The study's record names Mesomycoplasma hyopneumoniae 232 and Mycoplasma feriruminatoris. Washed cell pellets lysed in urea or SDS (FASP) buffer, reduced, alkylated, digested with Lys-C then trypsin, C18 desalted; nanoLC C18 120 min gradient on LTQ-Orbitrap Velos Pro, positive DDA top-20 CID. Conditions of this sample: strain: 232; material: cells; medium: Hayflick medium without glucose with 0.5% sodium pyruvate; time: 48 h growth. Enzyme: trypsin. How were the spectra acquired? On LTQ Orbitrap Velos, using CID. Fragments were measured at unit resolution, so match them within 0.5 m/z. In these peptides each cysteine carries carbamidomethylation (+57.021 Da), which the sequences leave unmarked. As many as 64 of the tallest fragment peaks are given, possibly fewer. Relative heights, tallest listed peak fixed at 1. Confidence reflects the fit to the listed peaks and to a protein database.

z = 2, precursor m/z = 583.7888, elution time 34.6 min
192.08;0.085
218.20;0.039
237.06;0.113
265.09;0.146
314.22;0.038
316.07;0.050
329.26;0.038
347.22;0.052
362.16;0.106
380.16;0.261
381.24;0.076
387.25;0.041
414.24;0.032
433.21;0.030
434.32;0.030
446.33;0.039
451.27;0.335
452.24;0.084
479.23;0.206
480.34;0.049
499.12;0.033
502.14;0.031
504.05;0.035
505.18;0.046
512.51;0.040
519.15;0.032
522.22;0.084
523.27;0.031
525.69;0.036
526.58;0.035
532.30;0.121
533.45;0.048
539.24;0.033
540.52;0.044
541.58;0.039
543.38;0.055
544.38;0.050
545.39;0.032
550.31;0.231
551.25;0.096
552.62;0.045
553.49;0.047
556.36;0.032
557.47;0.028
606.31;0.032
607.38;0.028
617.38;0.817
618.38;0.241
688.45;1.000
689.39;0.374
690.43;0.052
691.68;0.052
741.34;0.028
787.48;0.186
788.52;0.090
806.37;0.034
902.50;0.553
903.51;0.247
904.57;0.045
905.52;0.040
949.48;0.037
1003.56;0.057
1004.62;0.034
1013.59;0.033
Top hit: YTDVAGNVEAK 99%
Elemental formula: C50H79N13O19; Precursor mass error: +1.3 ppm; Bonds covered: 7 of 10; Protein match: ATP-dependent zinc metalloprotease FtsH (ftsH, Q601M7); Residues: 228-238; Organism: Mesomycoplasma hyopneumoniae; Order not shown by the fragments: Y1-T2, G6-N7, A10-K11
Assignments: [(218.20, "y2"), (237.06, "a2"), (265.09, "b2"), (329.26, "y3-H2O"), (347.22, "y3"), (362.16, "b3-H2O"), (380.16, "b3"), (381.24, "b3 M+1"), (446.33, "y4"), (451.27, "a4"), (479.23, "b4"), (480.34, "b4 M+1"), (532.30, "b5-H2O"), (533.45, "b5-H2O M+1"), (543.38, "y5-NH3"), (550.31, "b5"), (551.25, "b5 M+1"), (617.38, "y6"), (618.38, "y6 M+1"), (688.45, "y7"), (689.39, "y7 M+1"), (787.48, "y8"), (788.52, "y8 M+1"), (902.50, "y9"), (903.51, "y9 M+1"), (949.48, "b9")]